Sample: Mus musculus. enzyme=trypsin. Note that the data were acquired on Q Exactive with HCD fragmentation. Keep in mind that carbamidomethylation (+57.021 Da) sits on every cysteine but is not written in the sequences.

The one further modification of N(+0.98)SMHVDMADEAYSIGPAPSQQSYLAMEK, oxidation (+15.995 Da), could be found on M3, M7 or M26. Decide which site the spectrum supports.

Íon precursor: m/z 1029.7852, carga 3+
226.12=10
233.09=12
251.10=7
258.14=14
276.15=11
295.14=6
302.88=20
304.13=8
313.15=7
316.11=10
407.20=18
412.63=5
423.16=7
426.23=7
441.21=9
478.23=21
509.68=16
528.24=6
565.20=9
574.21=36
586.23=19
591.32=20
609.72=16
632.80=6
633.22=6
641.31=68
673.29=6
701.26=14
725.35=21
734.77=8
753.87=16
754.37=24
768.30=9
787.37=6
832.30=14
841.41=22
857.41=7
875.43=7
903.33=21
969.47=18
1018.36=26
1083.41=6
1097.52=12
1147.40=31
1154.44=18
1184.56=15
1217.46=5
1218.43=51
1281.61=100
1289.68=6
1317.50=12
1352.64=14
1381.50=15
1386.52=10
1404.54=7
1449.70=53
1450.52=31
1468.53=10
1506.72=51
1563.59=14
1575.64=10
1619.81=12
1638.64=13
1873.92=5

The modification must be on M3, not on M7, to fit b5 at 586.23 and b6 at 701.26. There is a fit between y11++ at 641.31, y11 at 1281.61 and y13 at 1449.70 and M3, and none between y11++ at 641.31, y11 at 1281.61 and y13 at 1449.70 and M26. The site of modification is M3; the peptide is N(+0.98)SM(+15.99)HVDMADEAYSIGPAPSQQSYLAMEK.

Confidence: fairly confident
Interpreted peaks:
m/z 226.12: int GPA
m/z 233.09: int YS-H2O
m/z 251.10: int YS
m/z 258.14: y2-H2O
m/z 276.15: y2
m/z 295.14: int PSQ-H2O
m/z 313.15: int PSQ
m/z 316.11: int ADE
m/z 407.20: y3
m/z 423.16: b4-CH4SO
m/z 441.21: int PSQQ
m/z 478.23: y4
m/z 509.68: b9++
m/z 528.24: int PSQQS
m/z 565.20: b10-H2O++
m/z 574.21: b10++
m/z 586.23: b5
m/z 591.32: y5
m/z 609.72: b11++
m/z 632.80: y11-NH3++
m/z 641.31: y11++
m/z 701.26: b6
m/z 725.35: y13++
m/z 734.77: b13++
m/z 753.87: y14++
m/z 754.37: y6
m/z 832.30: b7
m/z 841.41: y7
m/z 903.33: b8
m/z 969.47: y8
m/z 1018.36: b9
m/z 1083.41: b10-CH4SO
m/z 1097.52: y9
m/z 1147.40: b10
m/z 1154.44: b11-CH4SO
m/z 1184.56: y10
m/z 1218.43: b11
m/z 1281.61: y11
m/z 1317.50: b12-CH4SO
m/z 1352.64: y12
m/z 1381.50: b12
m/z 1404.54: b13-CH4SO
m/z 1449.70: y13
m/z 1450.52: b13-H2O
m/z 1468.53: b13
m/z 1506.72: y14
m/z 1563.59: b14-H2O
m/z 1619.81: y15
m/z 1638.64: b15